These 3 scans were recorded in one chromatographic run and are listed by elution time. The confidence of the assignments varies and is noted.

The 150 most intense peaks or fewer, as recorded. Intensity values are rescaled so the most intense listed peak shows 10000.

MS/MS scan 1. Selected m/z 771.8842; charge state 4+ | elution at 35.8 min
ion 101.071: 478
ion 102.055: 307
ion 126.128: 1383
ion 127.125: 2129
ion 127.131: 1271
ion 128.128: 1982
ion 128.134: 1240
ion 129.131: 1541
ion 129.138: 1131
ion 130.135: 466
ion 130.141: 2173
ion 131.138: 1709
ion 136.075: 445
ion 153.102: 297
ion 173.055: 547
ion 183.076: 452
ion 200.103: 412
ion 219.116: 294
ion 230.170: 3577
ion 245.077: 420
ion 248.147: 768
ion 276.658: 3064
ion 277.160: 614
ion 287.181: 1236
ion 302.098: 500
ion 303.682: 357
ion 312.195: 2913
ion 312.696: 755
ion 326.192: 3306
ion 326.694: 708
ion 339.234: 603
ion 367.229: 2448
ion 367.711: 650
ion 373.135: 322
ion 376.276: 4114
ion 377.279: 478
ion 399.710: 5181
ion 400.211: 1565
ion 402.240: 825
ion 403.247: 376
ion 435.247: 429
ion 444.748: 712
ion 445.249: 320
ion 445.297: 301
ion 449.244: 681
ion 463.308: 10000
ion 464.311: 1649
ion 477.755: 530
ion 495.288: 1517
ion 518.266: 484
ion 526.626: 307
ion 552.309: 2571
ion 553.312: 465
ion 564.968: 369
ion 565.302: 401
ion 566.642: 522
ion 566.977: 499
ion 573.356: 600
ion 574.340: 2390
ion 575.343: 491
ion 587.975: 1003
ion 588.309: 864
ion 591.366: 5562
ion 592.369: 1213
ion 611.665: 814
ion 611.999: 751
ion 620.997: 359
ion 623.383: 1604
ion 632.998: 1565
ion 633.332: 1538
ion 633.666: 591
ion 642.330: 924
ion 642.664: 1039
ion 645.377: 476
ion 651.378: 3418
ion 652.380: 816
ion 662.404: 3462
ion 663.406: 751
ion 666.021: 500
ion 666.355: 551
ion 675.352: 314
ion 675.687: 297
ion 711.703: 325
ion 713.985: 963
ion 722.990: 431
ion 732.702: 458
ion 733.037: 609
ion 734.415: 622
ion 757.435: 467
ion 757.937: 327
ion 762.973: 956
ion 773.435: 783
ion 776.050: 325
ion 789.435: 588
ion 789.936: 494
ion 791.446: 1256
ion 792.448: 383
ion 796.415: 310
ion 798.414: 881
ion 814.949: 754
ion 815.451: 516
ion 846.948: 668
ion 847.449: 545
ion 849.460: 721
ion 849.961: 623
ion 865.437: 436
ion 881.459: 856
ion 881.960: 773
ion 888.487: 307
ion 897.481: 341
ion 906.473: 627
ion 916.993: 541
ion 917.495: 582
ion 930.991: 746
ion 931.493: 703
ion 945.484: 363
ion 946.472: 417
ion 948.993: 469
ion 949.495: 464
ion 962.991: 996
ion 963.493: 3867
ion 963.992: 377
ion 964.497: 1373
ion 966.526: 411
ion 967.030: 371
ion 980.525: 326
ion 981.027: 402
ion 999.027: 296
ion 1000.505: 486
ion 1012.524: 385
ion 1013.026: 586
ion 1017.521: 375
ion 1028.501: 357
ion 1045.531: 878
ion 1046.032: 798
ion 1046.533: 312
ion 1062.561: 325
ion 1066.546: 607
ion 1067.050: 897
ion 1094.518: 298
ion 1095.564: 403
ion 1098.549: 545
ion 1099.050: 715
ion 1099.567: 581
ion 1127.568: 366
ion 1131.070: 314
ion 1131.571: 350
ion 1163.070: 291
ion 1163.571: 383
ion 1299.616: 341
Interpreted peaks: 376.276: y1, 463.308: y2, 591.366: y3, 662.404: y4, 791.446: y5, 906.473: y6, 963.493: y7, 1000.505: y14^2+, 367.229: b1, 495.288: b2, 248.147: b2^2+, 552.309: b3, 276.658: b3^2+, 651.378: b4, 326.192: b4^2+, 798.414: b5, 399.710: b5^2+, 897.481: b6, 449.244: b6^2+, 477.755: b7^2+, 445.297: y2-18, 573.356: y3-18, 574.340: y3-17, 287.181: y3-18^2+, 645.377: y4-17, 945.484: y7-18, 946.472: y7-17, 962.991: y13-18^2+, 734.415: b5-64, 339.234: a1, 623.383: a4, 173.055: int(GD), 200.103: int(AQ), 245.077: int(DE), 302.098: int(EGD), 373.135: int(GDEA), 101.071: imm(Q), 102.055: imm(E), 136.075: imm(Y), 230.170: tag ion, 126.128: reporter, 127.125: reporter, 127.131: reporter, 128.128: reporter, 128.134: reporter, 129.131: reporter, 129.138: reporter, 130.135: reporter, 130.141: reporter, 131.138: reporter, 277.160: b3^2+ iso1, 326.694: b4^2+ iso1, 377.279: y1 iso1, 400.211: b5^2+ iso1, 464.311: y2 iso1, 553.312: b3 iso1, 575.343: y3-17 iso1, 592.369: y3 iso1, 652.380: b4 iso1, 663.406: y4 iso1, 792.448: y5 iso1, 964.497: y7 iso1
Likeliest peptide: [+229.1629]-HQGVM[+15.9949]VGMGQK[+229.1629]DSYEGDEAQSK[+229.1629]
Estimated confidence: more likely than not, 75%
Could also be: something else (less likely, 25%)

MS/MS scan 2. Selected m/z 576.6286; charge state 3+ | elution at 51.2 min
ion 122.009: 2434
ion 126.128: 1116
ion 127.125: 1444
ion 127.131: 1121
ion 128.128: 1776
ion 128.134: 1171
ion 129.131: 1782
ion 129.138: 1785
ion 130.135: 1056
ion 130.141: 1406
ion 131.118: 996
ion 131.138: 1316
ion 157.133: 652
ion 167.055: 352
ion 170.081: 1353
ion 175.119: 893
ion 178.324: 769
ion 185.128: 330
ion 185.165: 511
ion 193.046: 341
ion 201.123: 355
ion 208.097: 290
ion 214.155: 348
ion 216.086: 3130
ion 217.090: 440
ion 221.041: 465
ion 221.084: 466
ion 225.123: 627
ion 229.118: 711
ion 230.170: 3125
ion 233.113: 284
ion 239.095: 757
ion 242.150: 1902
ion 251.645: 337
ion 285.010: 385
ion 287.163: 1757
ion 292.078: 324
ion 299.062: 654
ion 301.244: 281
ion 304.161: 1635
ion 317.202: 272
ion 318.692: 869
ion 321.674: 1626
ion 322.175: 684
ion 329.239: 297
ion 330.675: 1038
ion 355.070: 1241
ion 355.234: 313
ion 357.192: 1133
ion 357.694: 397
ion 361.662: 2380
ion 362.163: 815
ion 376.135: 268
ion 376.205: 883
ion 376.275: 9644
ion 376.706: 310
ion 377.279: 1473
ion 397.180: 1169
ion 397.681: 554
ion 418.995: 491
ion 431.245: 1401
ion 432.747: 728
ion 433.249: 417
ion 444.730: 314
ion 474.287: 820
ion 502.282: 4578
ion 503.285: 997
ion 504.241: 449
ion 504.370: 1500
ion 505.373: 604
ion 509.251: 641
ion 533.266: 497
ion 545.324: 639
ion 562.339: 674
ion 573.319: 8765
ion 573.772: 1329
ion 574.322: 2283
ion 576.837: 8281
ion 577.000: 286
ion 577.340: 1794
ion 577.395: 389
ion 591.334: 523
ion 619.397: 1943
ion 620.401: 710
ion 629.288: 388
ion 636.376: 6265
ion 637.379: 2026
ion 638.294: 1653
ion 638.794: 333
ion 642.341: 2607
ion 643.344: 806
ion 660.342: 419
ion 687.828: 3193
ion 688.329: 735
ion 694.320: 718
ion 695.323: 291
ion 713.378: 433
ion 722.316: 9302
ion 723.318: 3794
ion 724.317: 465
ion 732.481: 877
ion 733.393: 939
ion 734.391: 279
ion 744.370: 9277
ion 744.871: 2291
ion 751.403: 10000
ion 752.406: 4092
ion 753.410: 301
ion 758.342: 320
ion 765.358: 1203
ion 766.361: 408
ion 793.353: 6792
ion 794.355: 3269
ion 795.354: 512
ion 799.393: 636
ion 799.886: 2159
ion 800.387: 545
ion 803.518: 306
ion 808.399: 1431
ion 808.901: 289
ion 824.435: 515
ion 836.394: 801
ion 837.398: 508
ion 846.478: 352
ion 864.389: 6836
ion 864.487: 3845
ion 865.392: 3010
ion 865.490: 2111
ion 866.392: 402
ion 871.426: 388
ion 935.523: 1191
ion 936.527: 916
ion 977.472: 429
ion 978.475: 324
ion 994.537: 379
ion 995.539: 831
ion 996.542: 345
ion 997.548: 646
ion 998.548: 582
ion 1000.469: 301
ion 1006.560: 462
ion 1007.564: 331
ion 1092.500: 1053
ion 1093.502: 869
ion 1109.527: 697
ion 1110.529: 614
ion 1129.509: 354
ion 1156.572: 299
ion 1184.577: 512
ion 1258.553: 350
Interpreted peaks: 175.119: y1, 722.316: y6, 361.662: y6^2+, 793.353: y7, 397.180: y7^2+, 864.389: y8, 977.472: y9, 629.288: y11^2+, 751.403: b4, 864.487: b5, 935.523: b6, 1006.560: b7, 733.393: b4-18, 846.478: b5-18, 230.170: tag ion, 126.128: reporter, 127.125: reporter, 127.131: reporter, 128.128: reporter, 128.134: reporter, 129.131: reporter, 129.138: reporter, 130.135: reporter, 130.141: reporter, 131.138: reporter, 362.163: y6^2+ iso1, 397.681: y7^2+ iso1, 723.318: y6 iso1, 724.317: y6 iso2, 734.391: b4-18 iso1, 752.406: b4 iso1, 753.410: b4 iso2, 794.355: y7 iso1, 795.354: y7 iso2, 865.392: y8 iso1, 865.490: b5 iso1, 866.392: y8 iso2, 936.527: b6 iso1, 978.475: y9 iso1, 1007.564: b7 iso1
Likeliest peptide: [+229.1629]-QLS[+79.9663]LLAAM[+15.9949]GNTQR
Estimated confidence: more likely than not, 70%
Could also be: something else (less likely, 30%)

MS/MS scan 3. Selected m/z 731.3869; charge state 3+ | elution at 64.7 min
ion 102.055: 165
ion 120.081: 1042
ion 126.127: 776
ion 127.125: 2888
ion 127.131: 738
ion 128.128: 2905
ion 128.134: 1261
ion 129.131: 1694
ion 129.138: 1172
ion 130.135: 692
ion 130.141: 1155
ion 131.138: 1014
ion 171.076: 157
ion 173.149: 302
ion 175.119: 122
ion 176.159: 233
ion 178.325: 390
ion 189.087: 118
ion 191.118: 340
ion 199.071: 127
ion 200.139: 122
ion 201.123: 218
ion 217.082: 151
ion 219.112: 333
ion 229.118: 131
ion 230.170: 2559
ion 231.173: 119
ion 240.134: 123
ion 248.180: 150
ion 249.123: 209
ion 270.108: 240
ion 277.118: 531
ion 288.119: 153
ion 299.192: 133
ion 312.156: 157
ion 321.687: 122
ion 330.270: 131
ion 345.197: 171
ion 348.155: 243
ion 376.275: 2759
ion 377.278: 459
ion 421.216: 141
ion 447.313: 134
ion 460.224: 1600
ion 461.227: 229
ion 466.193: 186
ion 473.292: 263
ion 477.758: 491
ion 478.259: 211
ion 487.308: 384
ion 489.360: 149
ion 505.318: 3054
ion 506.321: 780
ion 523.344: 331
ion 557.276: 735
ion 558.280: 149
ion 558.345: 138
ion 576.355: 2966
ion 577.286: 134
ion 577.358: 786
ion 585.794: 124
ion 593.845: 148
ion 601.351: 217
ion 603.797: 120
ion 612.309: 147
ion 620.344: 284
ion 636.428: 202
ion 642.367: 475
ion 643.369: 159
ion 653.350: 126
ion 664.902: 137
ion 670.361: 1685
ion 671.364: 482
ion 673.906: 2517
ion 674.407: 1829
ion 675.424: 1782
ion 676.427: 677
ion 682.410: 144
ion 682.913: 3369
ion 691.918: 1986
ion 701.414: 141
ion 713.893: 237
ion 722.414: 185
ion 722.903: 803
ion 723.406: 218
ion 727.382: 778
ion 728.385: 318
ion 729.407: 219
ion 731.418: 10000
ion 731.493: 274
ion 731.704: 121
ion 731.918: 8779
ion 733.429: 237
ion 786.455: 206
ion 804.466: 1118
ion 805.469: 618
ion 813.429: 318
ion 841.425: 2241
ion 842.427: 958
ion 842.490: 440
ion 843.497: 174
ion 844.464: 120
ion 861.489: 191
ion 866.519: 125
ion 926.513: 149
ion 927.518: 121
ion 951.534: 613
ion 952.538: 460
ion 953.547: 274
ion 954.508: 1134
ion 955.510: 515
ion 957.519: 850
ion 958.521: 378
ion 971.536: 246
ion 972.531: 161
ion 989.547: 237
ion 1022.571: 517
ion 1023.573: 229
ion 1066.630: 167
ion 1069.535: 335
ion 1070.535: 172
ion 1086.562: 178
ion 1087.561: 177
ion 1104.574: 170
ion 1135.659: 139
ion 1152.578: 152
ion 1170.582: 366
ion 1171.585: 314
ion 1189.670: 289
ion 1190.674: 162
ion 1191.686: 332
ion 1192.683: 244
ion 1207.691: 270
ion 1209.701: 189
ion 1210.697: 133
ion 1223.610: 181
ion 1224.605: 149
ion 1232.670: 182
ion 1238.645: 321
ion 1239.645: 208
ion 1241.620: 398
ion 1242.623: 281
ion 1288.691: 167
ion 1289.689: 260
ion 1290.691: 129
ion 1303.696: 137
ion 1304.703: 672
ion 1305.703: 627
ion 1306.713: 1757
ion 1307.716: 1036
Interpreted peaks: 376.275: y1, 505.318: y2, 576.355: y3, 675.424: y4, 804.466: y5, 951.534: y6, 1022.571: y7, 1238.645: y9, 345.197: b1, 460.224: b2, 557.276: b3, 670.361: b4, 727.382: b5, 841.425: b6, 954.508: b7, 1069.535: b8, 1170.582: b9, 1241.620: b10, 487.308: y2-18, 558.345: y3-18, 786.455: y5-18, 1152.578: b9-18, 1223.610: b10-18, 642.367: a4, 813.429: a6, 926.513: a7, 189.087: int(N[+0.9840]T-28), 191.118: int(AF-28), 199.071: int(N[+0.9840]T-18), 201.123: int(LN[+0.9840]-28), 217.082: int(N[+0.9840]T), 219.112: int(AF), 229.118: int(LN[+0.9840]), 249.123: int(FE-28), 270.108: int(N[+0.9840]TA-18), 277.118: int(FE), 288.119: int(N[+0.9840]TA), 348.155: int(AFE), 102.055: imm(E), 120.081: imm(F), 230.170: tag ion, 126.127: reporter, 127.125: reporter, 127.131: reporter, 128.128: reporter, 128.134: reporter, 129.131: reporter, 129.138: reporter, 130.135: reporter, 130.141: reporter, 131.138: reporter, 231.173: tag ion iso1, 377.278: y1 iso1, 461.227: b2 iso1, 506.321: y2 iso1, 558.280: b3 iso1, 577.358: y3 iso1, 643.369: a4 iso1, 671.364: b4 iso1, 676.427: y4 iso1, 728.385: b5 iso1, 805.469: y5 iso1, 842.427: b6 iso1, 927.518: a7 iso1, 952.538: y6 iso1, 953.547: y6 iso2, 955.510: b7 iso1, 1023.573: y7 iso1, 1070.535: b8 iso1, 1171.585: b9 iso1, 1224.605: b10-18 iso1, 1239.645: y9 iso1, 1242.623: b10 iso1
Likeliest peptide: [+229.1629]-DDPIGNLN[+0.9840]TAFEVAEK[+229.1629]
Estimated confidence: almost certain, 99%
Could also be: nothing close

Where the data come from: The biological source of the sample is Mus musculus. Conditions of this sample: strain: C57BL/6J; material: quadriceps muscle; extract: TiO2 phosphopeptide enrichment (acetyl-lysine flow-through); sex: female; mixed groups: young, aged, aged + Corylin, pooled reference. Digestion: trypsin. MS used: Orbitrap Fusion Lumos.